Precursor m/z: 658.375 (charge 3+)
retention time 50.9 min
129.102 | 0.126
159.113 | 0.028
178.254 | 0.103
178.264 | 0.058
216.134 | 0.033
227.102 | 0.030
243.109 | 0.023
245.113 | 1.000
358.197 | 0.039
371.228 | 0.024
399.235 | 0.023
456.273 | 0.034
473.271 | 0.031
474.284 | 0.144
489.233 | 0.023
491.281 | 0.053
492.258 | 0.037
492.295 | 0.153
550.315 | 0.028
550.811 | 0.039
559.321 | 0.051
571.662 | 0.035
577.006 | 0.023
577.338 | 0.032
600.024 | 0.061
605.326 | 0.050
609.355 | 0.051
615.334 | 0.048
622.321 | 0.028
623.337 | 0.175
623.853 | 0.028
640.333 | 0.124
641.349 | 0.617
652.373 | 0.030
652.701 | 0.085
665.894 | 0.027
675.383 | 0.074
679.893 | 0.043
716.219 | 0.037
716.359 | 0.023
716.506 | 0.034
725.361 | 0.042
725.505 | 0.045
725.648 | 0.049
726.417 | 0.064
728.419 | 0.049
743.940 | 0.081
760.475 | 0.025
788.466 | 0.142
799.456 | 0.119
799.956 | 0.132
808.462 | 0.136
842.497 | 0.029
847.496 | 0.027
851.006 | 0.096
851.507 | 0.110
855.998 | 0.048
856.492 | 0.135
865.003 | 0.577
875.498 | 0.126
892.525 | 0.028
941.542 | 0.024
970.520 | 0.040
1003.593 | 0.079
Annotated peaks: 245.11 -> y2; 358.20 -> y3; 615.33 -> y5; 728.42 -> y6; 970.52 -> y8; 399.24 -> b3; 675.38 -> b5; 788.47 -> b6; 875.50 -> b7; 1003.59 -> b8; 559.32 -> b9^2; 679.89 -> b11^2; 743.94 -> b12^2; 808.46 -> b13^2; 865.00 -> b14^2; 227.10 -> y2-H2O; 550.32 -> b9-H2O^2; 550.81 -> b9-NH3^2; 799.46 -> b13-H2O^2; 799.96 -> b13-NH3^2; 856.00 -> b14-H2O^2; 760.48 -> a6; 652.37 -> parent-H2O^3; 652.70 -> parent-NH3^3; 216.13 -> SK internal; 243.11 -> NQ internal; 371.23 -> LKE internal
Candidate sequences:
1) LERLYLSKNQLKELPE (0.99)
Elemental formula: C89H149N23O27
Calculated mass: 1972.0993 Da
Intensity explained: 53%
Cleavages seen: 11 of 15
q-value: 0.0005
Protein's organism: Homo sapiens
Neutral mass: 1972.103 Da
Order not shown by the fragments: L1-R3, L4-Y5, P15-E16

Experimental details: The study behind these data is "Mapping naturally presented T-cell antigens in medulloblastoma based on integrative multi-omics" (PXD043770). Source organism: Homo sapiens. The sample: material: brain tumor tissue; clinical group: medulloblastoma; extract: HLA class II immunoprecipitation (Tü39 and L243). No protease was added before measurement. Spectra from Orbitrap Fusion Lumos, fragmentation method HCD.